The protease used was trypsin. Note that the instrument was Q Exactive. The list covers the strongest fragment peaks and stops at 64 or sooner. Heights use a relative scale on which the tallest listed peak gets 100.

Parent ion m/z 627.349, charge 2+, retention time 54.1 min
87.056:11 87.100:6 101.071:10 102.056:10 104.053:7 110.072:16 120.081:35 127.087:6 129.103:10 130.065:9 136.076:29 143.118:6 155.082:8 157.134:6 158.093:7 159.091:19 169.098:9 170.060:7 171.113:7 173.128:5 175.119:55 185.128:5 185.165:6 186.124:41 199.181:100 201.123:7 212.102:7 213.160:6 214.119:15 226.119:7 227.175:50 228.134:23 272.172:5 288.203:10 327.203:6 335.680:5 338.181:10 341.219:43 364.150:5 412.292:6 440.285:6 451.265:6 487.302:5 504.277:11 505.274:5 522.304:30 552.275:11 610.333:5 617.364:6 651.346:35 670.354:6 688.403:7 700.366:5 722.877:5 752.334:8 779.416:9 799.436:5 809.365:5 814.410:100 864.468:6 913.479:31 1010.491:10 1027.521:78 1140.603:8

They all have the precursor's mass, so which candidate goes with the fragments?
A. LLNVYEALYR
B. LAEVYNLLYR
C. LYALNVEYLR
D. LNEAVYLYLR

Chosen: A (LLNVYEALYR). Matched b and y ions per candidate: 12 for A, 5 for B, 4 for C and 5 for D.

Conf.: 99%
Peak identities: 87.06 imm. N, 102.06 imm. E, 136.08 imm. Y, 157.13 int(AL-CO), 158.09 y1-NH3, 175.12 y1, 185.13 int(AL), 186.12 int(NV-CO), 199.18 a2, 214.12 int(NV), 227.18 b2, 228.13 int(LN), 327.20 int(LNV), 338.18 y2, 341.22 b3, 364.15 int(YEA), 412.29 a4, 440.29 b4, 451.27 y3, 505.27 y4-NH3, 522.30 y4, 651.35 y5, 814.41 y6, 913.48 y7, 1010.49 y8-NH3, 1027.52 y8, 1140.60 y9